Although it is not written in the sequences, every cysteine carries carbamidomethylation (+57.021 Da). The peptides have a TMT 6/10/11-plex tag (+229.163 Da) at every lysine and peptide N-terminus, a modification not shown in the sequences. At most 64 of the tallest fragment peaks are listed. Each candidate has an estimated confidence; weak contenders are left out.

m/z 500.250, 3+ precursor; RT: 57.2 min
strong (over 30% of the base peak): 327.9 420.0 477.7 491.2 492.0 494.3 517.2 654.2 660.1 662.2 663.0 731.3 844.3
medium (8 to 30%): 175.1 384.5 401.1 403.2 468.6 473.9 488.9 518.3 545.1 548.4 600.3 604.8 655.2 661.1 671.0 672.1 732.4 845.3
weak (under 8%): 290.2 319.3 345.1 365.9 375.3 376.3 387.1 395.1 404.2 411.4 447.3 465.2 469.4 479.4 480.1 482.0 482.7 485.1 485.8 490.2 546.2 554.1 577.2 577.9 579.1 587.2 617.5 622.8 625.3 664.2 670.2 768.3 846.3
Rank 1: DAEDALHN[Deamidated]LDR - probable
Chemical formula: C59[13C]4H100N17[15N]O24
Explained intensity: 63%
Backbone bonds with an ion: 9 of 10
Residues whose order the peaks leave open: A2-E3
Matched peaks: 175.1 [y(1) +R], 290.2 [y(2) +D], 403.2 [y(3) +L], 327.9 [y(5)++ +HN[Deamidated]], 768.3 [y(6) +L], 384.5 [y(6)++], 420.0 [y(7)++ +A], 477.7 [y(8)++ +D], 577.9 [y(10)++ +AE], 345.1 [b(1) +D], 545.1 [b(3) +AE], 660.1 [b(4) +D], 731.3 [b(5) +A], 844.3 [b(6) +L], 491.2 [b(7)++ +H], 663.0 [b(10)++ +N[Deamidated]LD], 517.2 [a(3)], 494.3 [precursor-H2O+++], 404.2 [y(3) isotope], 546.2 [b(3) isotope], 661.1 [b(4) isotope], 732.4 [b(5) isotope], 845.3 [b(6) isotope]

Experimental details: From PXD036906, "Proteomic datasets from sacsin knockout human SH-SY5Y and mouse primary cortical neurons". Sample: Mus musculus. The peptides come from proteins digested with trypsin. For these spectra the fragmentation method was CID. Fragments were measured at unit resolution, so match them within 0.5 m/z.